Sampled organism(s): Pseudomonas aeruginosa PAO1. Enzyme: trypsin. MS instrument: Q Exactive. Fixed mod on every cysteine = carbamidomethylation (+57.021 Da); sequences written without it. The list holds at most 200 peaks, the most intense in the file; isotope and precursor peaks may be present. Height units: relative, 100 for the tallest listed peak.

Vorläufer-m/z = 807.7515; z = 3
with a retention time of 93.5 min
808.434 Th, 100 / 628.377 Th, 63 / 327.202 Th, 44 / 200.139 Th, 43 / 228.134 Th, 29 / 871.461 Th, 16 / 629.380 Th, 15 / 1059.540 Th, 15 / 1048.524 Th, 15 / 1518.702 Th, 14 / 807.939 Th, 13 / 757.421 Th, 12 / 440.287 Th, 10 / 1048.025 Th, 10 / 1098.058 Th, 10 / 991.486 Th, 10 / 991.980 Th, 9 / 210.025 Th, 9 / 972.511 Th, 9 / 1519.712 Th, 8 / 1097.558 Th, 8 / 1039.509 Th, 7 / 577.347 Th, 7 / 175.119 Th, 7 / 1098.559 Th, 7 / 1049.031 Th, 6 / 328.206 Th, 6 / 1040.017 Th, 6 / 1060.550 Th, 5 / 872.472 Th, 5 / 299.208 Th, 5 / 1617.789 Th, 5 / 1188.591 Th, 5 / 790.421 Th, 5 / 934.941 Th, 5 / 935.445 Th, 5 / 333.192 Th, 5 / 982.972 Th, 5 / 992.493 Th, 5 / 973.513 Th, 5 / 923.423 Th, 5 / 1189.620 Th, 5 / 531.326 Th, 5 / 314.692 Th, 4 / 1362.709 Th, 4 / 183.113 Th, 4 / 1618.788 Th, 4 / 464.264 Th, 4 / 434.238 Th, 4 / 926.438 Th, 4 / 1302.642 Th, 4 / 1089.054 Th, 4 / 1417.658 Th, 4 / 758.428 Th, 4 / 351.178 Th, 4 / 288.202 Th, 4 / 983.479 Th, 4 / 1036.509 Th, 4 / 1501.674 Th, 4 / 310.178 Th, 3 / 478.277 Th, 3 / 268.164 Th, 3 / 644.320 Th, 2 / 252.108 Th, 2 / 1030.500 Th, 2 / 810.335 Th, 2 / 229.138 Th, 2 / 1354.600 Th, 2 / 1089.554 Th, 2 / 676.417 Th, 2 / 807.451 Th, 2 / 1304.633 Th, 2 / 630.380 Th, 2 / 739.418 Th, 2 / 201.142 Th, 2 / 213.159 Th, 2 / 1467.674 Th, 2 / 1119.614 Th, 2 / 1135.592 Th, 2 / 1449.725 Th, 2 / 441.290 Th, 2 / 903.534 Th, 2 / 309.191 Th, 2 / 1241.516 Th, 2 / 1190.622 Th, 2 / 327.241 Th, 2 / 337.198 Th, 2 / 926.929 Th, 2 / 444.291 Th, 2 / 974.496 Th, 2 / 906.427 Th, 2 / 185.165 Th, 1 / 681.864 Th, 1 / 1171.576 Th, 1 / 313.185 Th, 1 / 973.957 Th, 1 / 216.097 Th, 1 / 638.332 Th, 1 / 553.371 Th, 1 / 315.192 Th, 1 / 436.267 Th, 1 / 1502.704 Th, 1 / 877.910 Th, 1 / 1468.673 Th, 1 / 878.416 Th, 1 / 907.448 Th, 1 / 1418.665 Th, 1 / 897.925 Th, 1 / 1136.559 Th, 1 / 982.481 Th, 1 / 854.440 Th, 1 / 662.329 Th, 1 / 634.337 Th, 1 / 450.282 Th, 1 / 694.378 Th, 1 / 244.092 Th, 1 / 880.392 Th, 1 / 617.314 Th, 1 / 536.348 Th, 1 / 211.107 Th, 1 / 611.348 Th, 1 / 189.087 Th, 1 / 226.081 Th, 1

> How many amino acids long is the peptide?
23 residues in total.

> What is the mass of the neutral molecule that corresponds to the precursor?
(m/z − 1.00728) × 3 = 2420.233 Da.

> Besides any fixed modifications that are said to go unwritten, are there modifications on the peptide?
None to report.

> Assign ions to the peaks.
175.119 y1 +R; 288.202 y2 +I; 444.291 y4 +GV; 531.326 y5 +S; 628.377 y6 +P; 314.692 y6^2; 757.421 y7 +E; 871.461 y8 +N; 972.511 y9 +T; 1059.540 y10 +S; 1188.591 y11 +E; 1302.642 y12 +N; 1417.658 y13 +D; 1518.702 y14 +T; 1617.789 y15 +V; 877.910 y16^2 +H; 906.427 y17^2 +G; 934.941 y18^2 +G; 991.486 y19^2 +I; 1048.025 y20^2 +I; 1097.558 y21^2 +V; 228.134 b2 +NL; 327.202 b3 +V; 440.287 b4 +I; 553.371 b5 +I; 903.534 b9; 1119.614 b11 +TD; 1362.709 b13 +NE; 681.864 b13^2; 1449.725 b14 +S; 611.348 y6-NH3; 739.418 y7-H2O; 854.440 y8-NH3; 1501.674 y14-NH3; 897.925 y17-NH3^2; 926.438 y18-NH3^2; 982.481 y19-H2O^2; 982.972 y19-NH3^2; 1039.509 y20-NH3^2; 1089.054 y21-NH3^2; 211.107 b2-NH3; 309.191 b3-H2O; 310.178 b3-NH3; 536.348 b5-NH3; 200.139 a2; 299.208 a3; 185.165 int LV-CO; 189.087 int ST; 213.159 int LV; 216.097 int TN; 226.081 int NE-H2O; 244.092 int NE; 252.108 int GGH; 351.178 int GGHV; 201.142 a2+i; 229.138 b2+i; 315.192 y6^2+i; 328.206 b3+i; 441.290 b4+i; 629.380 y6+i; 630.380 y6+2i; 758.428 y7+i; 872.472 y8+i; 878.416 y16^2+i; 935.445 y18^2+i; 973.513 y9+i; 983.479 y19-NH3^2+i; 991.980 y19^2+i; 1040.017 y20-NH3^2+i; 1048.524 y20^2+i; 1049.031 y20^2+2i; 1060.550 y10+i; 1089.554 y21-NH3^2+i; 1098.058 y21^2+i; 1098.559 y21^2+2i; 1418.665 y13+i; 1519.712 y14+i; 1618.788 y15+i

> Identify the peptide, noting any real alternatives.
NLVIIGGHVTDNESTNEPSGVIR
Match confidence: 0.99

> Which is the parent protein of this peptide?
Glucose dehydrogenase (gcd, Q9I1I5), residues 362 to 384.

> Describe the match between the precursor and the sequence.
By calculation the m/z is 807.7505, which means an error of +1.3 ppm.

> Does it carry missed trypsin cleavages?
It has none.

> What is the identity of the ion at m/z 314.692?
That's y6^2 at m/z 314.692, in other words the last 6 residues (PSGVIR), charge 2+.